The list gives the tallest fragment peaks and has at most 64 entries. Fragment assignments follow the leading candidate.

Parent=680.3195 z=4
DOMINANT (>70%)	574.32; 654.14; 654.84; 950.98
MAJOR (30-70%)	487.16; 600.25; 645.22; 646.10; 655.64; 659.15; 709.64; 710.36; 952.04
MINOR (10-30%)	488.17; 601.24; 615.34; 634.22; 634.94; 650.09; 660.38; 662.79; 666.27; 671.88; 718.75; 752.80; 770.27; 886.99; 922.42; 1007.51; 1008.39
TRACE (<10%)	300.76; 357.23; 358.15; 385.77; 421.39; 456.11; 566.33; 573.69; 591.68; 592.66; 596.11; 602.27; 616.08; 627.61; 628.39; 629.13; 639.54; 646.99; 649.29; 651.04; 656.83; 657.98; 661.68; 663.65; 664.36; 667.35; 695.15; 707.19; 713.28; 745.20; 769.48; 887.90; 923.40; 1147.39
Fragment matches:
487.16 → y4
600.25 → y5 +L
300.76 → y5^2
713.28 → y6 +I
357.23 → y6^2
770.27 → y7 +G
385.77 → y7^2
421.39 → y8^2 +A
488.17 → y4+i
601.24 → y5+i
Potential peptides:
* (cam)-SPWSMDENLMHISYEAGILENPK [moderate, 65%]
* something else [very weak, 35%]

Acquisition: Protease for the digest: trypsin. The spectra were recorded with CID fragmentation. Expect fragment mass errors of up to 0.5 m/z.